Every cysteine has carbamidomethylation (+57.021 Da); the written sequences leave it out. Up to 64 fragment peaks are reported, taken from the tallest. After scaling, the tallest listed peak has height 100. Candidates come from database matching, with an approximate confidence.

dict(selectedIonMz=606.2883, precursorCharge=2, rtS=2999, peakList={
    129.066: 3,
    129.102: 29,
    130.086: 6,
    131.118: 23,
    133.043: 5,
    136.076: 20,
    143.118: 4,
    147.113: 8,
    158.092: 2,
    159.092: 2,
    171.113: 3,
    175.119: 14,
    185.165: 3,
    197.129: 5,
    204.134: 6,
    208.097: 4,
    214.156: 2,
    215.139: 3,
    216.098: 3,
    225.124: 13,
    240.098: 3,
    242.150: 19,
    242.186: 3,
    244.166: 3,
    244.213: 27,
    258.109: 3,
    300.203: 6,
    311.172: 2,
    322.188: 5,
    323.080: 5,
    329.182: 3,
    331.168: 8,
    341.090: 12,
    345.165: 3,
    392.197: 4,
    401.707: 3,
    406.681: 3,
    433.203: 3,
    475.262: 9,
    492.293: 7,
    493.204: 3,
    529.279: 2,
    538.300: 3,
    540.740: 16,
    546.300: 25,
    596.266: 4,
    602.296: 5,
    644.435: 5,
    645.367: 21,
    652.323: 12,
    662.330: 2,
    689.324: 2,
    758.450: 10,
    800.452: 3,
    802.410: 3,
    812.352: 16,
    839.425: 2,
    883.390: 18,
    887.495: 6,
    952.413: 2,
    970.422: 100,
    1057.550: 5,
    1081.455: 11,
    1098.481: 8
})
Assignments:
y1 175.12
y2 322.19
y4 492.29
y5 652.32
y6 812.35
y6 2+ 406.68
y7 883.39
y8 970.42
y9 1098.48
b2 242.15
b3 329.18
y1-NH3 158.09
y4-NH3 475.26
y8-H2O 952.41
y9-NH3 1081.46
y9-H2O 2+ 540.74
b2-NH3 225.12
b3-H2O 311.17
a2 214.16
int. GL-CO 143.12
int. GL 171.11
int. QS 216.10
Imm-C(cam) 133.04
Matches:
1. IQSACCGLFR (99%)
Modifications: only the fixed ones | Chemical formula: C50H82N16O15S2 | Theoretical neutral mass: 1210.5587 Da | Error: +2.8 ppm | Explained intensity: 49% | Bond coverage: 8 of 9 | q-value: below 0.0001 | Order not fixed by the main ion series: G7-L8
Likely co-fragmented peptide: IKLDTTQQELVATQAR, 3+, precursor 605.67. Ions: b2 242.19, y5 546.30, y6 645.37, y7 758.45, b7 800.45, y8 887.50, b9 1057.55

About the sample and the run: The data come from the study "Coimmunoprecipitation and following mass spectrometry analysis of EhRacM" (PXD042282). The sample derives from Entamoeba histolytica HM-1:IMSS. Experimental condition: strain: HM-1:IMSS; material: trophozoites; genotype: HA-EhRacM overexpression; treatment: DSP crosslinking; medium: BIS medium; extract: anti-HA co-immunoprecipitation eluate. Digestion of the proteins employed trypsin. The instrument was Orbitrap Fusion Lumos.